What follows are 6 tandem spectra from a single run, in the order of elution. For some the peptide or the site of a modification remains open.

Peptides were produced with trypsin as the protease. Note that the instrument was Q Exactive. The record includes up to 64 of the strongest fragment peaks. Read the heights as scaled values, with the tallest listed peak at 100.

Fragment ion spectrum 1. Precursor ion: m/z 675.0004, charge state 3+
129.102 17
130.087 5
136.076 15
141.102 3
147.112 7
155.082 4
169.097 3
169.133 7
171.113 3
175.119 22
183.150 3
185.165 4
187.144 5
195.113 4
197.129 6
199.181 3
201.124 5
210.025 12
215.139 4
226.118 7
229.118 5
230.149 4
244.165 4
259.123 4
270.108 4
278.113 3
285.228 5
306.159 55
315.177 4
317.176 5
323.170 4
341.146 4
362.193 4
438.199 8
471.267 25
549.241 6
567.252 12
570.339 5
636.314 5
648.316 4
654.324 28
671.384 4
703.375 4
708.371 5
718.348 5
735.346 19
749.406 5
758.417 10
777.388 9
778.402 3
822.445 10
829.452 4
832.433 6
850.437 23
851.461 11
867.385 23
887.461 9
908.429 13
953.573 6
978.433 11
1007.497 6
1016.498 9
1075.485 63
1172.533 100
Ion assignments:
ion	m/z
y1 +R	175.119
y2 +M	306.159
y4 +QD	549.241
y5 +V	648.316
y6 +S	735.346
y8 +QD	978.433
y9 +P	1075.485
y10 +P	1172.533
y11²⁺ +V	636.314
b2 +TK	230.149
b6	654.324
b8 +PV	850.437
b8-H2O	832.433
internal-PV-CO	169.133
internal-PP	195.113
internal-PV	197.129
internal-PQ	226.118
internal-GGY	278.113
internal-PPQ	323.170
internal-PQD	341.146
internal-PPQD	438.199
Imm-Y	136.076
Match: TKGGYFPVPPQDSVQDMR via the M+1 peak (confident, 99%)

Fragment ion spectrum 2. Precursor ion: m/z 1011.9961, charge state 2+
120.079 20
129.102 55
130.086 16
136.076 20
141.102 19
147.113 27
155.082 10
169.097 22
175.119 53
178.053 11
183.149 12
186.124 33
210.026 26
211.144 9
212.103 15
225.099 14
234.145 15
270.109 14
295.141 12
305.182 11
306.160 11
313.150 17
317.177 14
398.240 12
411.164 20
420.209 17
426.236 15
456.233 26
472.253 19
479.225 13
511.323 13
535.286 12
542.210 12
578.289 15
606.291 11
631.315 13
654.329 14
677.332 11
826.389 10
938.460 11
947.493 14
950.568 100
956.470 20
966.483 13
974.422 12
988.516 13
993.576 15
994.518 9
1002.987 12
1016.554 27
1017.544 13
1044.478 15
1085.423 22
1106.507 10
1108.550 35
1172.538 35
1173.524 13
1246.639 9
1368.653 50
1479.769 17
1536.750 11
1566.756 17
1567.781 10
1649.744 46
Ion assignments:
ion	m/z
y1 +R	175.119
y2 +M	306.160
y10	1172.538
y12 +PV	1368.653
b6	654.329
b9 +PVP	947.493
b11-NH3²⁺	578.289
prec-NH3²⁺	1002.987
Imm-F	120.079
Imm-Y	136.076
Match: TKGGYFPVPPQDSVQDMR via the M+1 peak (possible, 55%)

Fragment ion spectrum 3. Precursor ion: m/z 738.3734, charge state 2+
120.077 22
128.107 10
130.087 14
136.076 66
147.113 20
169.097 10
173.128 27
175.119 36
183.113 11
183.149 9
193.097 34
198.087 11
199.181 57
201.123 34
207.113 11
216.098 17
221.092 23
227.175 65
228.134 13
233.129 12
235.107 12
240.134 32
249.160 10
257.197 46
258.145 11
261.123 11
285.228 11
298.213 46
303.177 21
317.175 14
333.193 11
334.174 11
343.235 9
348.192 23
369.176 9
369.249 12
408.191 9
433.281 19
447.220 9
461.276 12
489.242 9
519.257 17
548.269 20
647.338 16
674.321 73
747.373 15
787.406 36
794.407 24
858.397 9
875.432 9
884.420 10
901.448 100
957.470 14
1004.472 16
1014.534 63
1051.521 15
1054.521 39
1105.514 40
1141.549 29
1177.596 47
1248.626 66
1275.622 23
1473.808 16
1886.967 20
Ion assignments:
ion	m/z
y1 +K	147.113
y4 +NAD	447.220
y5 +T	548.269
y6 +V	647.338
y7 +F	794.407
y8 +Y	957.470
y9 +P	1054.521
y10 +S	1141.549
b2 +GY	221.092
b3 +I	334.174
y1-NH3	130.087
y9-NH3²⁺	519.257
a2	193.097
internal-FVT	348.192
internal-PYF	408.191
Imm-Y	136.076
Match: GYISPYFVTNADK via the M+1 peak (confident, 99%)

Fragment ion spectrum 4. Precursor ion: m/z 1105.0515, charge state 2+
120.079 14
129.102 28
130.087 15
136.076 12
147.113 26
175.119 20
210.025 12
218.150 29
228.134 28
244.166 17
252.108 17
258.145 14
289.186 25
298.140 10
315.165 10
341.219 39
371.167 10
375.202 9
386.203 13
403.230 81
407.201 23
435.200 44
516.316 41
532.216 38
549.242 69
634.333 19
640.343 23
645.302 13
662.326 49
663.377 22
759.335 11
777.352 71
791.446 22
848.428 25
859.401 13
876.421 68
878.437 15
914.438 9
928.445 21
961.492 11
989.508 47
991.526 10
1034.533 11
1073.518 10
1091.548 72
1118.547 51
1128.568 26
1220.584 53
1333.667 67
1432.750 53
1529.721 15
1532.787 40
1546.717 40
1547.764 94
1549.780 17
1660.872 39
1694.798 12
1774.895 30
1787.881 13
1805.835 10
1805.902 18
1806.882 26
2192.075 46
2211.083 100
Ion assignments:
ion	m/z
y1 +R	175.119
y3 +EV	403.230
y10	1091.548
y11 +T(fo)	1220.584
b2 +NI	228.134
b3 +I	341.219
b8	989.508
b9 +T(fo)	1118.547
b16	1806.882
y3-NH3	386.203
b15-H2O²⁺	859.401
Imm-F	120.079
Imm-Y	136.076
Match: NIIELYENT(fo)RAEGFGAEVR (unlikely, 25%)

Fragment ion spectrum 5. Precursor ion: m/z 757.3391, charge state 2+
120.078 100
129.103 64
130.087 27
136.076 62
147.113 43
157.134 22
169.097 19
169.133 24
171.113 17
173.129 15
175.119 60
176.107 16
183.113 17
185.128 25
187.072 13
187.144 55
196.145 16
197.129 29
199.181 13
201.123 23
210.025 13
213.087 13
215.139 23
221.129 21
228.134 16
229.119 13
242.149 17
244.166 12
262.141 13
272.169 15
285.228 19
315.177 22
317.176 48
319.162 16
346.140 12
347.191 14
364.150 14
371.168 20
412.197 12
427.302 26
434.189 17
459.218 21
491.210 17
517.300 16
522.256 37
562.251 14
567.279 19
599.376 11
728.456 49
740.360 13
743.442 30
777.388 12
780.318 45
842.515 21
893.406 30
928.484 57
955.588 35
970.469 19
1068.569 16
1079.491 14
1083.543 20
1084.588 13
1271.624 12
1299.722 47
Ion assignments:
ion	m/z
y1 +K	147.113
y2 +D	262.141
y3 +G	319.162
y4 +N(deam)	434.189
y5 +G	491.210
y6 +A	562.251
y8 +SM	780.318
y9 +L	893.406
y10 +W	1079.491
b3 +FTD	364.150
y1-H2O	129.103
y1-NH3	130.087
b3-H2O	346.140
a2	221.129
Match: FTDAWLSMAGN(deam)GDK (confident, 99%)

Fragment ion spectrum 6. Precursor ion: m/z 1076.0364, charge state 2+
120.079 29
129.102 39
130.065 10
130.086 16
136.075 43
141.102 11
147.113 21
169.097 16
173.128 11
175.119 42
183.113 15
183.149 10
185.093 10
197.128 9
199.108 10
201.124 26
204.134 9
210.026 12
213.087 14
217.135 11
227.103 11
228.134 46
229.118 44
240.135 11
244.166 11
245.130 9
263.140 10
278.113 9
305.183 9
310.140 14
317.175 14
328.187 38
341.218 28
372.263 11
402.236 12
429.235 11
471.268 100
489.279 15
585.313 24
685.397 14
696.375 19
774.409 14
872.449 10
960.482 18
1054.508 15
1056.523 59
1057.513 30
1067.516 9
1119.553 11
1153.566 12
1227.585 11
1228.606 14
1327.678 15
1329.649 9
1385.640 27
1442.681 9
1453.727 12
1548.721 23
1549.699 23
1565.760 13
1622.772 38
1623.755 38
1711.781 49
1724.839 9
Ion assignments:
ion	m/z
y1 +R	175.119
y4 +LNS	489.279
y7 +IGD	774.409
y15	1622.772
b2 +VE	229.118
b3 +V	328.187
y4-H2O	471.268
a2	201.124
internal-EVVT	429.235
Imm-Y	136.075
Match: VEVVTPEDYTGSVIGDLNSR via the M+1 peak (possible, 60%)